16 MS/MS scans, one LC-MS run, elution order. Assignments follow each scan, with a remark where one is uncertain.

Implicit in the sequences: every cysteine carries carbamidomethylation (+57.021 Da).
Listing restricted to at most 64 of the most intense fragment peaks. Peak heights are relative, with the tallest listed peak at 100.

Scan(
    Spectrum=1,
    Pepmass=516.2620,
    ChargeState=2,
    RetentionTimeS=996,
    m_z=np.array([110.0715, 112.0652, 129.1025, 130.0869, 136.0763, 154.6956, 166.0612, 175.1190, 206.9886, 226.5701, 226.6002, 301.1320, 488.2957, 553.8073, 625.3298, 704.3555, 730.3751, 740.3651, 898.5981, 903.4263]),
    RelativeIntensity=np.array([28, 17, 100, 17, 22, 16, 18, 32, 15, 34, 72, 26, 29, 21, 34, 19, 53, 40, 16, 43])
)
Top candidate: not identified
Observed mass: 1030.509 Da

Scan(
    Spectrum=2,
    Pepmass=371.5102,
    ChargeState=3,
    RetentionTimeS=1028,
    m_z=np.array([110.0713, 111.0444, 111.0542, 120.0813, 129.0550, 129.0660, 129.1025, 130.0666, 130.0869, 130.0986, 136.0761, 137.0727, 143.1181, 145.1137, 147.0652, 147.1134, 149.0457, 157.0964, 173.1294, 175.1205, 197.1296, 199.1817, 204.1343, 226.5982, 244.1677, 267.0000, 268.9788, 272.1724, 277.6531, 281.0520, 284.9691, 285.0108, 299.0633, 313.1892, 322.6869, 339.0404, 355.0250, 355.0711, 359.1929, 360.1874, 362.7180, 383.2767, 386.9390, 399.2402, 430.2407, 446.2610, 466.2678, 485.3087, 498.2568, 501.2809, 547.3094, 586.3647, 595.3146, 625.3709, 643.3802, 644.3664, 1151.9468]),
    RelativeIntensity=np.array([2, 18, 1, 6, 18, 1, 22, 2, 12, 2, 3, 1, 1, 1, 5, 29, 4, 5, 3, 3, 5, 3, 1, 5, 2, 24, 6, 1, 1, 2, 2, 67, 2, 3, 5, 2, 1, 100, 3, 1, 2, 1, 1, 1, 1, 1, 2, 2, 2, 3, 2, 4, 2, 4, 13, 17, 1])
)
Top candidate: unknown
Observed mass: 1111.509 Da

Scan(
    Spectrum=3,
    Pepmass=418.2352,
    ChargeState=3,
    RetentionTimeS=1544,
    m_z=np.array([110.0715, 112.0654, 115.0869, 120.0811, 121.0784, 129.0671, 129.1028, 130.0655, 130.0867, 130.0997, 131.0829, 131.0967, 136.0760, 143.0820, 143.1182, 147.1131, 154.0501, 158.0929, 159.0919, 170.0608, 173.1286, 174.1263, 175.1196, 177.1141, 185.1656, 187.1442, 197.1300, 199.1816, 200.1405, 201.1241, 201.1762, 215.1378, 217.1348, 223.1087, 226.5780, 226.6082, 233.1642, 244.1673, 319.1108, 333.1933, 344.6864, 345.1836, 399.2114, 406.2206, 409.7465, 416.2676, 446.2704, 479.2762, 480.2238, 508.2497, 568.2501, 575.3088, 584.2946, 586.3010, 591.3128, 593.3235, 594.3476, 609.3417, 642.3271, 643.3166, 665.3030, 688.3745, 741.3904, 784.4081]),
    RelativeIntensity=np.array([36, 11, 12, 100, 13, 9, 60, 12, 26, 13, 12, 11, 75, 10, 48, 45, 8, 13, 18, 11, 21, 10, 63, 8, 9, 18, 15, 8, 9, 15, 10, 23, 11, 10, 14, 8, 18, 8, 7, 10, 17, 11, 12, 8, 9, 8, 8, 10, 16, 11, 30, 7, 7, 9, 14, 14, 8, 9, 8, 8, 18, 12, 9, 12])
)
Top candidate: unknown
Observed mass: 1251.684 Da

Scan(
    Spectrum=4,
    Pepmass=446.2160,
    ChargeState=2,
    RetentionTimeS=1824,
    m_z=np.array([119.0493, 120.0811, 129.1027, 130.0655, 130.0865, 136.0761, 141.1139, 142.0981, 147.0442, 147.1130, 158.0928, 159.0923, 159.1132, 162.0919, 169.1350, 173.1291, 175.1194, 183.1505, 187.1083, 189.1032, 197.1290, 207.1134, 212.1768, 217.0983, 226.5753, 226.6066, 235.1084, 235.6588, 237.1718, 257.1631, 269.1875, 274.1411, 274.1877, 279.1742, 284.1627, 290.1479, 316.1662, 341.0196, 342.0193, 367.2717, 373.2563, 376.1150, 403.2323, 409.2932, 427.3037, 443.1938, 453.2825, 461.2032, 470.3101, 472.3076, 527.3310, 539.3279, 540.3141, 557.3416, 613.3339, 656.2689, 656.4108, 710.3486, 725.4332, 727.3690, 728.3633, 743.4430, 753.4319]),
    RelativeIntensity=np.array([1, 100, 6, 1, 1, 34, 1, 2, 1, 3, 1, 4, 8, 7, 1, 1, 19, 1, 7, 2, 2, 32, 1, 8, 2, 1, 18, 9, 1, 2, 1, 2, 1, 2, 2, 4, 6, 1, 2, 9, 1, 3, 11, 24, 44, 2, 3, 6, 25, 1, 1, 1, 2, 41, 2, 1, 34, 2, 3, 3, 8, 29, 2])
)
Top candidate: [Acetyl]-M[Oxidation]GEILDR
Match confidence: 35%
Close rivals: none
Observed mass: 890.417 Da
Ions assigned: y1-NH3 158.0928 | y1 175.1194 | y2 290.1479 | b3 376.1150 | y3 403.2323
Likely interfering peptide: FSVSPVVR, 2+, precursor 445.76. Ions: b2 235.1084 | y2 274.1877 | y3 373.2563 | y4 470.3101 | y5 557.3416 | y6 656.4108 | y7 743.4430

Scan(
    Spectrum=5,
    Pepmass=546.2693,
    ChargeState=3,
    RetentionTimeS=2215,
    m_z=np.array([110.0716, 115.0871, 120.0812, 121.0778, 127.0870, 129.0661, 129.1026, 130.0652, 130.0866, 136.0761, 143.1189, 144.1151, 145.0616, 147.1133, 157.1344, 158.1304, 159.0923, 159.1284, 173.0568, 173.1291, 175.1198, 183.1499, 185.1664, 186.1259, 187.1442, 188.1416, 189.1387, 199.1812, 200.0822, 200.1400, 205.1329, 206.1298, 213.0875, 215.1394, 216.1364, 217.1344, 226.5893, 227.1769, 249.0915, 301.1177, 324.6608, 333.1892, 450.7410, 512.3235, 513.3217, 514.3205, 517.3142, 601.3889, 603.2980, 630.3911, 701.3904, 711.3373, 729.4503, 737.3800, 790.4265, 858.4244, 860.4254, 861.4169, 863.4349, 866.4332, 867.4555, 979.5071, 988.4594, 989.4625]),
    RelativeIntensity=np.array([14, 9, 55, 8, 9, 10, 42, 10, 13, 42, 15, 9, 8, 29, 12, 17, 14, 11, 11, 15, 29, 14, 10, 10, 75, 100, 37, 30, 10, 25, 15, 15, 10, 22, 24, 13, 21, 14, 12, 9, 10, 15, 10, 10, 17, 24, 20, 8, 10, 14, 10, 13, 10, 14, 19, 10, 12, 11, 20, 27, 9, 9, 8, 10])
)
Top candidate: none found
Observed mass: 1635.786 Da

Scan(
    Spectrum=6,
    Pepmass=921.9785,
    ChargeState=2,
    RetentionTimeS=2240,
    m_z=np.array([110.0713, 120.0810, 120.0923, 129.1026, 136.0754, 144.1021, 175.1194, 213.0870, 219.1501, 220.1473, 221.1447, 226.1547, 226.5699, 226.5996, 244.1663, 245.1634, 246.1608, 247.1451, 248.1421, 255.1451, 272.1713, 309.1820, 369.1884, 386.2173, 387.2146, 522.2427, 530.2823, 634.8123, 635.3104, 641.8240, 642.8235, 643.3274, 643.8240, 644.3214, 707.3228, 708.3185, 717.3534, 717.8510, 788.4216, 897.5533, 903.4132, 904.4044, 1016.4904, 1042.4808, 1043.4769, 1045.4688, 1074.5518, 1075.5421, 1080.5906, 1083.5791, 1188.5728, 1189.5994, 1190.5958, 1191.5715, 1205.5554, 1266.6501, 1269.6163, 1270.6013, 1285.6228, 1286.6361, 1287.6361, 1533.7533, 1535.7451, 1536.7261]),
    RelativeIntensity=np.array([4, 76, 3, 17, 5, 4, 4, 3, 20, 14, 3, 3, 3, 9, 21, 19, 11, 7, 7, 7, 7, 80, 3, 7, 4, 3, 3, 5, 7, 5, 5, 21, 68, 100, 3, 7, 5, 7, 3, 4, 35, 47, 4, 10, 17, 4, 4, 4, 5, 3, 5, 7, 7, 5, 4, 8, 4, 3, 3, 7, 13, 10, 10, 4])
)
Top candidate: unidentified
Observed mass: 1841.942 Da

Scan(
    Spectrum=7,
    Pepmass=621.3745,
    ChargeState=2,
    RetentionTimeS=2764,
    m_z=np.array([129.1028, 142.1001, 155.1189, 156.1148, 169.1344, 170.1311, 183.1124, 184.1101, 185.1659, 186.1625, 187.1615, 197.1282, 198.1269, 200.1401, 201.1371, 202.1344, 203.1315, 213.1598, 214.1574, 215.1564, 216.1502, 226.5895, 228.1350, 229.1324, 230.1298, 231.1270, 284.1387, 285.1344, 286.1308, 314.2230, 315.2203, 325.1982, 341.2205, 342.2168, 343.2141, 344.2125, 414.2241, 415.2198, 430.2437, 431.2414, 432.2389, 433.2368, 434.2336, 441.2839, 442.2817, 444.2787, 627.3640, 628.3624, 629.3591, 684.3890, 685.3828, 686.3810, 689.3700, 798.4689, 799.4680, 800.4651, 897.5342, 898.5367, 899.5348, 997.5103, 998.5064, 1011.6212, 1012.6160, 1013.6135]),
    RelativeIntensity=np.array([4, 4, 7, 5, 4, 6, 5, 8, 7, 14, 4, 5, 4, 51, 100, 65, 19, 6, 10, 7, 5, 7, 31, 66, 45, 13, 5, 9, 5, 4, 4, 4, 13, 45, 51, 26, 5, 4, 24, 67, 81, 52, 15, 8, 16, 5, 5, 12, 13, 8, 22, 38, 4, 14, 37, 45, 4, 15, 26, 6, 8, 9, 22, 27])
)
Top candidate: no peptide assigned
Observed mass: 1240.734 Da

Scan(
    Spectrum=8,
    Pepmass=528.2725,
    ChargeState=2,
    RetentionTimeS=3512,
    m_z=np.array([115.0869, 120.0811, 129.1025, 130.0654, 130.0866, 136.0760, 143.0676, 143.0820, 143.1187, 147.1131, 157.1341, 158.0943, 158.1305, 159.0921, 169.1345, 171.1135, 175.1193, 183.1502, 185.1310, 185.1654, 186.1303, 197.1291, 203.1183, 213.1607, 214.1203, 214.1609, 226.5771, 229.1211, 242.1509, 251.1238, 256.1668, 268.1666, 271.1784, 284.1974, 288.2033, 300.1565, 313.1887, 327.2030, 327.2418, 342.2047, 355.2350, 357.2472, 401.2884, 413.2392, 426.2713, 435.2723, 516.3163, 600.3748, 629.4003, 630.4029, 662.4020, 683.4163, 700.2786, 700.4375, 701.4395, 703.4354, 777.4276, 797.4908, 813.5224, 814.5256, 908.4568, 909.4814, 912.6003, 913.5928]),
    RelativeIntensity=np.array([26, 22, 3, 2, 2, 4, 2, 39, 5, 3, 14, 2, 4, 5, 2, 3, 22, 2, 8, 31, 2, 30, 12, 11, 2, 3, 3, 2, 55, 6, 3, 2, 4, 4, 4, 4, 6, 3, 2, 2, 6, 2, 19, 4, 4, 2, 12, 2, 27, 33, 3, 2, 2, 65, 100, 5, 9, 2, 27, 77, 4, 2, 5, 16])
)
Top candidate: FMDNLFLR
Match confidence: 90%
Close rivals: none
Share of listed intensity explained: 9%; Bond coverage: 5 of 7; Observed mass: 1054.530 Da
Ions assigned: imm F 120.0811 | y1-NH3 158.0943 | y1 175.1193 | a2 251.1238 | y2-NH3 271.1784 | y2 288.2033 | y3 435.2723 | y5 662.4020 | y6 777.4276

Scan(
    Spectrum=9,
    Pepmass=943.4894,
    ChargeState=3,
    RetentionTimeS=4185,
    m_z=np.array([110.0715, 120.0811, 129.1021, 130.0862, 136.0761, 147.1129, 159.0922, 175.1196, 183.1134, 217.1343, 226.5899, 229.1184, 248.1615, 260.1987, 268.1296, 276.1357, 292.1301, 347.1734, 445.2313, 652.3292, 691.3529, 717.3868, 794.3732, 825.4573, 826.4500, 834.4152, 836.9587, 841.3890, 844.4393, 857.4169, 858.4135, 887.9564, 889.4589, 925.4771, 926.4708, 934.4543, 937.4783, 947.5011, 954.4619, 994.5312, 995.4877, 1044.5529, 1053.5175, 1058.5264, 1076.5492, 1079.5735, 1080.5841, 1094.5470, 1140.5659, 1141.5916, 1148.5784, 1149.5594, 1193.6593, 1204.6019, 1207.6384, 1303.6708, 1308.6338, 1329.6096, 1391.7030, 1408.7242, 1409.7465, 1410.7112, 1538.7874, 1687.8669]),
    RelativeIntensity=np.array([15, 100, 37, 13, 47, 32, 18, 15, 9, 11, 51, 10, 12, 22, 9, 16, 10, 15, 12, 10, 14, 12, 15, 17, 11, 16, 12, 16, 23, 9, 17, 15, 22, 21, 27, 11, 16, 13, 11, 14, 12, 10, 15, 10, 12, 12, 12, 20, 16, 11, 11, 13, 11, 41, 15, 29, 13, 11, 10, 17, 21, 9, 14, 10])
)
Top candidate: unassigned
Observed mass: 2827.446 Da

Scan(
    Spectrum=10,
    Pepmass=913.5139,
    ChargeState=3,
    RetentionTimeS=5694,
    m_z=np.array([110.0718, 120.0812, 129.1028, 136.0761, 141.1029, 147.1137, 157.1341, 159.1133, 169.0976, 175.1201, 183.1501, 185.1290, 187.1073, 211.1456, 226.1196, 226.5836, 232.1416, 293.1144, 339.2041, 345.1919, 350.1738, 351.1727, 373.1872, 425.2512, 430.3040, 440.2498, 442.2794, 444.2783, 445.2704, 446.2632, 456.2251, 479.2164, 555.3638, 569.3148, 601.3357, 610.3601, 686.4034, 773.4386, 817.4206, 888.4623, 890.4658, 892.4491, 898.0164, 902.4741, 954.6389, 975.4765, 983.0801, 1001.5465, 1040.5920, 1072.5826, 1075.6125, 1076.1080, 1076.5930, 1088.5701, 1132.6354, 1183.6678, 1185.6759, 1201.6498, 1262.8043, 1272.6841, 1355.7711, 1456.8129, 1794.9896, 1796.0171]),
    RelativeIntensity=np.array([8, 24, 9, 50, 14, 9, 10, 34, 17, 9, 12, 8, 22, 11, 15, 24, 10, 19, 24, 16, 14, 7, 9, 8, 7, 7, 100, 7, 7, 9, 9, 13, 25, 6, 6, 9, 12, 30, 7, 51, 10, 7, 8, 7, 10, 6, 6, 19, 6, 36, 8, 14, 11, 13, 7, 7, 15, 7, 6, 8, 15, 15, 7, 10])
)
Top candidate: not identified
Observed mass: 2737.520 Da

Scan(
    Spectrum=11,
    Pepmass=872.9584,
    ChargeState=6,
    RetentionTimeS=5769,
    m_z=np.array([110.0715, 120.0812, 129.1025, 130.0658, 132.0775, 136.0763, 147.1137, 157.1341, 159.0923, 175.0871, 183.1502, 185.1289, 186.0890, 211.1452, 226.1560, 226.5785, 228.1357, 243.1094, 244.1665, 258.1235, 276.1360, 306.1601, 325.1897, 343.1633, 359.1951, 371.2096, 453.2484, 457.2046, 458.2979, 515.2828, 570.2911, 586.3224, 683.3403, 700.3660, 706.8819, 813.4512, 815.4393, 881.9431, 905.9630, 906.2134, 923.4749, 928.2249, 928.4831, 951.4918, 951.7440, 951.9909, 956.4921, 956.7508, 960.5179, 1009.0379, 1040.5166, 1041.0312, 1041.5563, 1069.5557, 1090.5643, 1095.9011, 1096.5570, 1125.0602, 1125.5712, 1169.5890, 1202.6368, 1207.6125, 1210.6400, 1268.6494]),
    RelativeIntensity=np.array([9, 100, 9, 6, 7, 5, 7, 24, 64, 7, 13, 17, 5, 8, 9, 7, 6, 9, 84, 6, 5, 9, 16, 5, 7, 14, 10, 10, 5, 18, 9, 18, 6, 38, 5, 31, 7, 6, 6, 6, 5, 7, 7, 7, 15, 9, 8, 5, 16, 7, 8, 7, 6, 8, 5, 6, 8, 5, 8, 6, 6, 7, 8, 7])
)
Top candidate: unassigned
Observed mass: 5231.707 Da

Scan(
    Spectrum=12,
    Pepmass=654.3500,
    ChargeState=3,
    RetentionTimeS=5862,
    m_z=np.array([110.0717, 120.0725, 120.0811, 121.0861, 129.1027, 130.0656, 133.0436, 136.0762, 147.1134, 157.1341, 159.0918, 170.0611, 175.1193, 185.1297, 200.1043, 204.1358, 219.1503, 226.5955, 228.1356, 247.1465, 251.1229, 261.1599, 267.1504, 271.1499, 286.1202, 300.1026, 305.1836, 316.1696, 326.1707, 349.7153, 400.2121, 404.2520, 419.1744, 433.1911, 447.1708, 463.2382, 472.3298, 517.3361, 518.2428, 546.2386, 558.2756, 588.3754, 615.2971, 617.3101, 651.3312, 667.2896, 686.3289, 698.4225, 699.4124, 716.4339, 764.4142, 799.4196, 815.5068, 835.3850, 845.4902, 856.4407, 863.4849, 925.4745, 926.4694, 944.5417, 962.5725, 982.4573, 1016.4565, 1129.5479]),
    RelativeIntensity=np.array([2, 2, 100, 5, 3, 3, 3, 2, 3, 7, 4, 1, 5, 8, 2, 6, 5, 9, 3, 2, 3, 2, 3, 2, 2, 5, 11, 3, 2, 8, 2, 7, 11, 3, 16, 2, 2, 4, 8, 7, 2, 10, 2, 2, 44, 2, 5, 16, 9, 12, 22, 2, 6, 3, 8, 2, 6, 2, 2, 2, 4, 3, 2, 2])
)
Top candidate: FLMARLLGEMGRPENAR
Match confidence: 55%
Close rivals: none
Observed mass: 1960.028 Da
Ions assigned: imm F 120.0811 | imm F isotope 121.0861 | y1 175.1193 | b2 261.1599 | int LMA 316.1696 | y7^2+ 400.2121 | b4 463.2382 | y7 799.4196

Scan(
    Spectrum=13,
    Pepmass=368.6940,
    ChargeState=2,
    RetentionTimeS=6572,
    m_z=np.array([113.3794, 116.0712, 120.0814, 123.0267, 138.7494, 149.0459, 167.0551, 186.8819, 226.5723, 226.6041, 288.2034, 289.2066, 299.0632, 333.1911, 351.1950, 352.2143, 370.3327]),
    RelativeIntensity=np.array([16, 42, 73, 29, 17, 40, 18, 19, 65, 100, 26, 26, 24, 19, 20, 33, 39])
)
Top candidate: no peptide assigned
Observed mass: 735.373 Da

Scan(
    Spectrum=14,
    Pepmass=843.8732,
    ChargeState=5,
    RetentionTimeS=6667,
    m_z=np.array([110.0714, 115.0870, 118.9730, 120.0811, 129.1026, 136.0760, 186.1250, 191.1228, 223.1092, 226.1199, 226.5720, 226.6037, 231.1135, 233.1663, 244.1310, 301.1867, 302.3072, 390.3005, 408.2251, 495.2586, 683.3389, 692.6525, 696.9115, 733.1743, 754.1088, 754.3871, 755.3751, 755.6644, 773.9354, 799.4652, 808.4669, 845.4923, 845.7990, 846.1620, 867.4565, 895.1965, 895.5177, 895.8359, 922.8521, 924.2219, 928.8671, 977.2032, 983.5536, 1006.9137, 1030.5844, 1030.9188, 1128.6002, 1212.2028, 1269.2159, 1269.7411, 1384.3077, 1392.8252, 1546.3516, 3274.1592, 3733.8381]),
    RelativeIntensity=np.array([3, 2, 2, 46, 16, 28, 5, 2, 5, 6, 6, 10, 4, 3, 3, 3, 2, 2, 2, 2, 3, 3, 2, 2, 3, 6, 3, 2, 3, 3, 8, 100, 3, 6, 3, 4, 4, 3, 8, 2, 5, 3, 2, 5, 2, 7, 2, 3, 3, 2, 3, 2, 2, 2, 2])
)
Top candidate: DKPVALSIVQARLVGLAHFSVGYIFTYAAFLIASTSGKFG
Match confidence: 60%
Close rivals: none
Observed mass: 4214.330 Da
Ions assigned: imm H 110.0714 | imm F 120.0811 | imm Y 136.0760 | y2 223.1092 | b2-H2O 226.1199 | b2 244.1310 | y4 408.2251 | y5 495.2586 | y7 683.3389 | y8 754.3871 | y9 867.4565

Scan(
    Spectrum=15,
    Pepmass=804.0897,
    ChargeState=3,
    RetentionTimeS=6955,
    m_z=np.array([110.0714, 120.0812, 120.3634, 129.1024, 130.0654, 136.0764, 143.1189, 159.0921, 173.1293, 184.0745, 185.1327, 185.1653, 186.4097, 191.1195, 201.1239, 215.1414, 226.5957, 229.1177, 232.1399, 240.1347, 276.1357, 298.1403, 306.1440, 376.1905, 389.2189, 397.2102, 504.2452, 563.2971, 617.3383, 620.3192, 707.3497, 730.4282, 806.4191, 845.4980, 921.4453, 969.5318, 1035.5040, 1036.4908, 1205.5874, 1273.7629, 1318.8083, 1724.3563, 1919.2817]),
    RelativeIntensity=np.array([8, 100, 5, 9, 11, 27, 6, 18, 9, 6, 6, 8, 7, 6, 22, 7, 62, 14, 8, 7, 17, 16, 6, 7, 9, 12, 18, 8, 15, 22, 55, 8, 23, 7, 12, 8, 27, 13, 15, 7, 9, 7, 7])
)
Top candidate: DIFQLIVSAFAGLNDVSGPSFGR
Match confidence: 99%
Close rivals: none
Share of listed intensity explained: 57%; Bond coverage: 12 of 22; Observed mass: 2409.247 Da
Ions assigned: imm F 120.0812 | a2 201.1239 | b2 229.1177 | y2 232.1399 | int FQ 276.1357 | int SAF 306.1440 | b3 376.1905 | int IFQ 389.2189 | b4 504.2452 | y5 563.2971 | b5 617.3383 | y6 620.3192 | y7 707.3497 | y8 806.4191 | y9 921.4453 | b9-H2O 969.5318 | y10 1035.5040 | y12 1205.5874

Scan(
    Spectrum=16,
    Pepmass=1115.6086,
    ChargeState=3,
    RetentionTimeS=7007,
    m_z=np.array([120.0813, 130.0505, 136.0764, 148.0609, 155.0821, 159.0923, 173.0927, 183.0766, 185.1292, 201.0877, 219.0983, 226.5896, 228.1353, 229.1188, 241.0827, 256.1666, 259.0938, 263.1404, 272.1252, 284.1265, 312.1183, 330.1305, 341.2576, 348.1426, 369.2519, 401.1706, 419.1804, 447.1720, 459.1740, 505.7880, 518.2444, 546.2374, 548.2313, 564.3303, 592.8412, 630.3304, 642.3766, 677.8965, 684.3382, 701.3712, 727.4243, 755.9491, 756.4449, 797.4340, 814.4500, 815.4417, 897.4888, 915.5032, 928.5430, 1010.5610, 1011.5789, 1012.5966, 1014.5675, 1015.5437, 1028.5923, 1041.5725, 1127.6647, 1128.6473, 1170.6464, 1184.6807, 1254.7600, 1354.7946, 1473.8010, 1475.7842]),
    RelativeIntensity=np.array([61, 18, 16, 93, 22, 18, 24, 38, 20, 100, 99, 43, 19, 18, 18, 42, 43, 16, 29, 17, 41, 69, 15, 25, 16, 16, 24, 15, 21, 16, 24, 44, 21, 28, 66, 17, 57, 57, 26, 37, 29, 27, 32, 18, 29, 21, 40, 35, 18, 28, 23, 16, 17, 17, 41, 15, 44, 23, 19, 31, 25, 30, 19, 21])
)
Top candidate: IAAIM[Oxidation]NALTLVGVAVGFVLLRIETSVEEAEAE
Match confidence: 90%
Close rivals: none
Share of listed intensity explained: 58%; Bond coverage: 16 of 31; Observed mass: 3343.804 Da
Ions assigned: imm F 120.0813 | y1-H2O 130.0505 | y1 148.0609 | b2 185.1292 | y2-H2O 201.0877 | y2 219.0983 | int GVA 228.1353 | int VE 229.1188 | int EE-H2O 241.0827 | b3 256.1666 | int EE 259.0938 | int AEA 272.1252 | y3-H2O 330.1305 | a4 341.2576 | y3 348.1426 | b4 369.2519 | y4-H2O 401.1706 | y4 419.1804 | int EEAE 459.1740 | y5 548.2313 | b6 630.3304 | b7-NH3 684.3382 | b7 701.3712 | b8-NH3 797.4340 | b8 814.4500 | b9-H2O 897.4888 | b9 915.5032 | b10-H2O 1010.5610 | b10-NH3 1011.5789 | b10 1028.5923 | b11 1127.6647 | b12 1184.6807 | b14 1354.7946

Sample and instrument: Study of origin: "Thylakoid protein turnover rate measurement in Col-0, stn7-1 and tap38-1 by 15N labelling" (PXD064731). Derived from Arabidopsis thaliana. Sample details: strain: Col-0; genotype: wild type; treatment: 15N metabolic labelling. Digestion of the proteins employed trypsin. Run on Orbitrap Exploris 240, fragmented with HCD.